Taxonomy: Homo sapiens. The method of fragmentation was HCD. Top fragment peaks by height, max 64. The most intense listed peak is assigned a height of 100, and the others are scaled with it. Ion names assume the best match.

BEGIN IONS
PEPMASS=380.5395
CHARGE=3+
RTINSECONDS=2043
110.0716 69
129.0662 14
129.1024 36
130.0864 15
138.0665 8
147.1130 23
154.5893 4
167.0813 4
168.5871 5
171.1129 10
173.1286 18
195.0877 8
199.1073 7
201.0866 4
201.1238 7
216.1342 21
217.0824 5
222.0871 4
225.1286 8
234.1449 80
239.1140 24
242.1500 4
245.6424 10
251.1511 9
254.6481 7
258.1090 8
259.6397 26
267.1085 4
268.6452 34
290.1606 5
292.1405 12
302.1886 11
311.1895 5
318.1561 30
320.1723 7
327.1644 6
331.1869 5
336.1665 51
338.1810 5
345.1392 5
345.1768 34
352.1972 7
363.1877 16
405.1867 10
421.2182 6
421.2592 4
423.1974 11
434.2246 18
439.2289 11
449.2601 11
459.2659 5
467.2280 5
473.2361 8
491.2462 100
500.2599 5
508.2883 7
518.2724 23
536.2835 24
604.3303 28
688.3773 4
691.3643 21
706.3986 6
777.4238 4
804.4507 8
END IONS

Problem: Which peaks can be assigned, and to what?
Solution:
491.25	y5
234.14	y2
110.07	immonium H
336.17	b3
129.10	y1-H2O
345.18	y3-H2O
268.65	b5(2+)
318.16	b3-H2O
604.33	y6
259.64	b5-H2O(2+)
536.28	b5
239.11	int. TH
518.27	b5-H2O
147.11	y1
691.36	y7
216.13	y2-H2O
434.22	y4
173.13	int. LS-CO
363.19	y3
130.09	y1-NH3
129.07	int. GA
439.23	int. THLS
171.11	a2
251.15	int. HL
258.11	int. GAE
225.13	b4(2+)
804.45	y8
473.24	y5-H2O
352.20	int. THL
201.12	int. LS
320.17	int. HLS-H2O
508.29	a5
199.11	b2
345.14	int. GAES
338.18	int. HLS
168.59	b3(2+)
217.08	int. ES
242.15	int. LGA
688.38	b7-H2O
201.09	int. AE
777.42	b8

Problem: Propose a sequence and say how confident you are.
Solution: PTHLSLGAESK (confidence 99%)

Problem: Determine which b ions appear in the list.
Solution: b2, b3, b4, b5 and b8.

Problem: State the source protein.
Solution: IQ domain-containing protein F1 (IQCF1, Q8N6M8), residues 24 to 34.

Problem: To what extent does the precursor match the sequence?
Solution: Referenced to the computed m/z of 380.5400, the error is -1.4 ppm.